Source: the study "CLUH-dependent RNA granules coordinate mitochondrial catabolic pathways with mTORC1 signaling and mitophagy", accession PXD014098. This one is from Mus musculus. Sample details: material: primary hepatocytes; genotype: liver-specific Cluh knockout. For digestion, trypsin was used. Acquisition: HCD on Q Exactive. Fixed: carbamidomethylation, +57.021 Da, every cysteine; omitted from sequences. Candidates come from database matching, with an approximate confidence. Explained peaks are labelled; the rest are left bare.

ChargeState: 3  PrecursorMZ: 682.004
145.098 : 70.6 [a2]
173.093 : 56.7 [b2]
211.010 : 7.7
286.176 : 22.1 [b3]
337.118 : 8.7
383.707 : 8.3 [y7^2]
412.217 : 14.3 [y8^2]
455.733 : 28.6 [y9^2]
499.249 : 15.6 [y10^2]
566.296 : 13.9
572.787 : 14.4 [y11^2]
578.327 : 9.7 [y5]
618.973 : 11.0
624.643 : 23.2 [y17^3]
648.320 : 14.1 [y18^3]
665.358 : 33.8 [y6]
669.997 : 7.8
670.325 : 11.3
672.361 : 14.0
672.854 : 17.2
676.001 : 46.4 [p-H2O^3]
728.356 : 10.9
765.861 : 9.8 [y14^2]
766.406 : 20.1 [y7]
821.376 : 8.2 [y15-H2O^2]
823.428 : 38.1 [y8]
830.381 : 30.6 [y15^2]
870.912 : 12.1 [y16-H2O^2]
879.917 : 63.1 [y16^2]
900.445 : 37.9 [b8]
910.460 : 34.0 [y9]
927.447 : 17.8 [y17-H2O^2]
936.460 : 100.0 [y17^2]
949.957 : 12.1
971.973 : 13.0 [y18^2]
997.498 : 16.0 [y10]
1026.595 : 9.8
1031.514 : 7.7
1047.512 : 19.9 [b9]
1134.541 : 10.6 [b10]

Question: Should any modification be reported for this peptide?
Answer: None.

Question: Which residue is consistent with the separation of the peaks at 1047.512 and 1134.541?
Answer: A gap of 87.029 fits serine (S), residue mass 87.032.

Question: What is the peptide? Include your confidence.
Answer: TALVERDDFSSGTSSRSTK
Probability correct: 0.99
Also possible: -